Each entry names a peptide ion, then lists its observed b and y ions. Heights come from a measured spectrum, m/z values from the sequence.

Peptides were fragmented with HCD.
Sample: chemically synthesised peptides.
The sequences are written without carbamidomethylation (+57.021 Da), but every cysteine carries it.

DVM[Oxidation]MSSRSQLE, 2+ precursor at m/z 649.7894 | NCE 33
148.060 44% = y1
215.103 51% = b2
261.145 32% = y2
362.138 66% = b3
412.175 3% = b7 2+
469.224 6% = y8 2+
493.179 4% = b4
542.742 3% = y9 2+
632.336 12% = y5
719.368 34% = y6
806.400 93% = y7
823.344 7% = b7
910.376 5% = b8
937.441 100% = y8
1038.434 24% = b9
1084.476 19% = y9
1151.518 3% = b10

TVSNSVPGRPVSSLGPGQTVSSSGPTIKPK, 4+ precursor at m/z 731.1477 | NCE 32
147.113 3% = y1
201.123 78% = b2
244.166 40% = y2
288.155 15% = b3
342.226 4% = y6 2+
370.737 2% = y7 2+
372.261 32% = y3
402.198 2% = b4
414.253 2% = y8 2+
457.769 3% = y9 2+
485.345 4% = y4
489.230 7% = b5
501.285 12% = y10 2+
514.282 2% = y16 3+
550.819 7% = y11 2+
586.392 2% = y5
588.299 5% = b6
601.343 6% = y12 2+
665.372 2% = y13 2+
683.445 15% = y6
693.883 2% = y14 2+
719.886 3% = b15 2+
740.466 24% = y7
742.409 33% = y15 2+
746.413 2% = y23 3+
768.412 2% = b16 2+
770.920 25% = y16 2+
778.764 52% = y24 3+
827.499 26% = y8
840.798 4% = y26 3+
878.812 2% = y27 3+
898.474 2% = b9
907.823 19% = y28 3+
911.476 4% = b19 2+
914.531 35% = y9
1001.563 100% = y10
1012.555 2% = y21 2+
1100.631 34% = y11
1119.116 2% = y23 2+
1167.642 49% = y24 2+
1181.627 17% = b12
1201.679 32% = y12
1217.177 2% = y25 2+
1260.693 3% = y26 2+
1329.737 2% = y13
1381.743 2% = b14
1386.759 6% = y14
1483.812 2% = y15
1540.833 2% = y16

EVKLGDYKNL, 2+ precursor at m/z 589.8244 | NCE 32
132.102 16% = y1
229.118 100% = b2
246.145 81% = y2
357.213 23% = b3
374.240 34% = y3
467.256 32% = b8 2+
470.297 50% = b4
475.769 79% = y8 2+
524.277 39% = b9 2+
525.303 19% = y9 2+
527.319 8% = b5
537.303 53% = y4
642.346 35% = b6
652.330 8% = y5
709.352 79% = y6
805.409 53% = b7
822.436 98% = y7
933.504 69% = b8
950.531 79% = y8

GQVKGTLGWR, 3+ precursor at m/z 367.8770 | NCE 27
175.119 14% = y1
181.103 1% = y2 2+
186.087 16% = b2
209.614 4% = y3 2+
266.156 3% = y4 2+
285.156 3% = b3
361.198 14% = y2
409.238 16% = y7 2+
418.220 100% = y3
458.772 7% = y8 2+
470.272 2% = b5
531.304 14% = y4
571.320 16% = b6
632.352 3% = y5
689.373 31% = y6
817.468 2% = y7

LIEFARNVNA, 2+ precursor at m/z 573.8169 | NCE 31
204.098 13% = y2
227.175 43% = b2
356.218 11% = b3
422.737 2% = b7 2+
503.286 1% = b4
644.347 16% = y6
730.425 2% = b6
791.416 38% = y7
844.468 8% = b7
920.458 100% = y8
943.536 15% = b8
1033.542 8% = y9

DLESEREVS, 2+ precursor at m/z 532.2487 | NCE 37
106.050 16% = y1
205.118 3% = y2
229.118 39% = b2
358.161 5% = b3
490.262 15% = y4
619.305 16% = y5
706.337 91% = y6
730.337 18% = b6
835.379 100% = y7
859.379 22% = b7
958.448 5% = b8